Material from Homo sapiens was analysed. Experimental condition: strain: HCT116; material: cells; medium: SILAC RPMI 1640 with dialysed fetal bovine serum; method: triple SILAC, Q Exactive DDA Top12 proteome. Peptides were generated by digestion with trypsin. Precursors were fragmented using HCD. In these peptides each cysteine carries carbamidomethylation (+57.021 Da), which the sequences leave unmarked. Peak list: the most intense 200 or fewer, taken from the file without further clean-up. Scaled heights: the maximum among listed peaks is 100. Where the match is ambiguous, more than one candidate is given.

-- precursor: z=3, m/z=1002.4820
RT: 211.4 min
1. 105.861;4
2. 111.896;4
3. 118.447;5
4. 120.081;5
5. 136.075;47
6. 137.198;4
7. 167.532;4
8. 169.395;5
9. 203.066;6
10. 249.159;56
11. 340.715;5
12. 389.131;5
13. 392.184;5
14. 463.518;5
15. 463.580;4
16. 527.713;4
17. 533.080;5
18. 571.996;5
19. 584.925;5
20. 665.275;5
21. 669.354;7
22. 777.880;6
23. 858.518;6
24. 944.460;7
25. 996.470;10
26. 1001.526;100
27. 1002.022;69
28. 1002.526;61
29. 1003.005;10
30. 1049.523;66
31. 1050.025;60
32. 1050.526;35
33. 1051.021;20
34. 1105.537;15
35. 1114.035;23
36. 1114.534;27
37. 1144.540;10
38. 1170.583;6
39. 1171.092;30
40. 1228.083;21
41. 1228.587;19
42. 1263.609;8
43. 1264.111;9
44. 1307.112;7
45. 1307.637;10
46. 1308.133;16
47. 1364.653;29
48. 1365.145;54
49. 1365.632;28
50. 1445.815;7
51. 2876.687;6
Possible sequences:
1. YIDSADLEPITSQEEPVRYHEAWQK with an M+1 precursor (strong)
Modifications: none | Monoisotopic mass: 3003.4250 Da | Explained intensity: 59% | Bonds covered: 8 of 24 | Protein match: CTP synthase 1 (CTPS1, P17812) | Location: 336-360 | Neutral mass: 3004.424 Da (M+1 peak)
Fragment ions:
y15^2+: 944.460
y17^2+: 1049.523
y18^2+: 1114.035
y19^2+: 1170.583
y20^2+: 1228.083
y21^2+: 1263.609
y22^2+: 1307.112
y23^2+: 1364.653
b3: 392.184
b6: 665.275
y12-NH3^2+: 777.880
y18-NH3^2+: 1105.537
a2: 249.159
precursor-NH3^3+: 996.470
int(DS): 203.066
int(DSAD): 389.131
immonium Y: 136.075
y17^2+ isotope: 1050.025
y17^2+ 2nd isotope: 1050.526
y17^2+ 3rd isotope: 1051.021
y18^2+ isotope: 1114.534
y19^2+ isotope: 1171.092
y20^2+ isotope: 1228.587
y21^2+ isotope: 1264.111
y23^2+ isotope: 1365.145